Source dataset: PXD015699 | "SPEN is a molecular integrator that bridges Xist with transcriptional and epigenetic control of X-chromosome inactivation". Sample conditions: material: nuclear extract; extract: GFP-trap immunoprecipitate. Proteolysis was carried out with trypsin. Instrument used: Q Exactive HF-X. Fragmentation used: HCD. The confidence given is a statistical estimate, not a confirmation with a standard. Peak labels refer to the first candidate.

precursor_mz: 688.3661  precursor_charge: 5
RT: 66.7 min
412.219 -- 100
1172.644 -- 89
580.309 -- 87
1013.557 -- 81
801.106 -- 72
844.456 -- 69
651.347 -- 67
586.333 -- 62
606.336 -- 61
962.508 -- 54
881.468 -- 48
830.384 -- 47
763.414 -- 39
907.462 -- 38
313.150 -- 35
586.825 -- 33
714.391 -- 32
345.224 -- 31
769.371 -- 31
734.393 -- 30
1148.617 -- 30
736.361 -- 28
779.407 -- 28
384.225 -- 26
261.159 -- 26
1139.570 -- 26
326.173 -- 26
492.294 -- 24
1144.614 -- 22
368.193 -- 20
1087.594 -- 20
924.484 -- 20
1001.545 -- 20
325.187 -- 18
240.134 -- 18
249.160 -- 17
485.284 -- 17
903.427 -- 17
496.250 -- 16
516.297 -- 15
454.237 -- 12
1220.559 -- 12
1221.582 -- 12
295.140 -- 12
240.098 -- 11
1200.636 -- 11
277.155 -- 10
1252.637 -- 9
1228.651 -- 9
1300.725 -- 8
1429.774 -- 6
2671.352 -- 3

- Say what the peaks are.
  y3 = 345.224; y4 = 492.294; y5 = 606.336; y6 = 734.393; y8 = 962.508; y10 = 1172.644; y10²⁺ = 586.825; y11 = 1300.725; y12 = 1429.774; y17²⁺ = 1013.557; y21³⁺ = 844.456; b3 = 313.150; b4 = 412.219; b6 = 580.309; b7 = 651.347; b8 = 779.407; b9 = 907.462; b3-H2O = 295.140; a4 = 384.225; PAA internal = 240.134; PQV internal = 325.187; PID internal = 326.173; PAAQ internal = 368.193; PAAQQ internal = 496.250

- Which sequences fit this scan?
  SPQVPAAQQMLNFPEKNKEKPIDLQNFGLR
How sure: 98%

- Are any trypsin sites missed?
  The sequence shows 2: after K16 and K18.

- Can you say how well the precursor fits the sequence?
  Expected m/z 688.3658; deviation +0.5 ppm.

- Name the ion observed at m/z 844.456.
  m/z 844.456 corresponds to y21³⁺, i.e. the last 21 residues (MLNFPEKNKEKPIDLQNFGLR), charge 3+.

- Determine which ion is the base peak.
  m/z 412.219 represents b4, namely the first 4 residues (SPQV), charge 1+.